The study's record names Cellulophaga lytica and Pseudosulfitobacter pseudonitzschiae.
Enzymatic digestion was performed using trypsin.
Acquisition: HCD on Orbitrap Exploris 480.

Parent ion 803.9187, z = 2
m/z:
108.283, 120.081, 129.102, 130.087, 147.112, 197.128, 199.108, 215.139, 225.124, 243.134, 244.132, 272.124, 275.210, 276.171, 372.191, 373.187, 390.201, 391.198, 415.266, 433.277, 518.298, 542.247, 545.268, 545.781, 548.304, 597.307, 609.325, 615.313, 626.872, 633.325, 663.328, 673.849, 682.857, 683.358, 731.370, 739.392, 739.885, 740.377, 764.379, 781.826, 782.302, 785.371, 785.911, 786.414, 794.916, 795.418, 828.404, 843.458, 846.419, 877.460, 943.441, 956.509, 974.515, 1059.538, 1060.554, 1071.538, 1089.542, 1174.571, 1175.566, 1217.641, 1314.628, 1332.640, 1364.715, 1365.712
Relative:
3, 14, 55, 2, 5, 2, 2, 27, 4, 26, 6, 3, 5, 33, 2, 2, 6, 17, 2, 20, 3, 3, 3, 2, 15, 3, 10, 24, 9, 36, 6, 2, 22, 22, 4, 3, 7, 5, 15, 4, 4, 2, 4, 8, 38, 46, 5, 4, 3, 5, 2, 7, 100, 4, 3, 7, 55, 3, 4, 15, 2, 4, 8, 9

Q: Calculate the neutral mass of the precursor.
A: Computed: 1605.823 Da. Method: (m/z − 1.00728) × 2.

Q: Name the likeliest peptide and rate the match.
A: EIFKDPITDDGTKK
ID confidence: very strong, 99%

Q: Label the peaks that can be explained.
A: imm(F) at 120.081; y1-H2O at 129.102; y1-NH3 at 130.087; y1 at 147.112; a2 at 215.139; b2-H2O at 225.124; b2 at 243.134; y2 at 275.210; int. FK at 276.171; b3-H2O at 372.191; b3 at 390.201; int. FKD at 391.198; y4-H2O at 415.266; y4 at 433.277; b4 at 518.298; int. PITDD at 542.247; y10 2+ at 545.268; y5 at 548.304; y11 2+ at 609.325; b5-H2O at 615.313; b5 at 633.325; y6 at 663.328; y12-H2O 2+ at 673.849; y12 2+ at 682.857; y12 2+ isotope at 683.358; y13 2+ at 739.392; y7 at 764.379; precursor-H2O 2+ at 794.916; precursor-NH3 2+ at 795.418; b7 at 843.458; y8 at 877.460; y9-H2O at 956.509; y9 at 974.515; b9 at 1059.538; y10-H2O at 1071.538; y10 at 1089.542; b10 at 1174.571; b10 isotope at 1175.566; y11 at 1217.641; b12-H2O at 1314.628; b12 at 1332.640; y12 at 1364.715; y12 isotope at 1365.712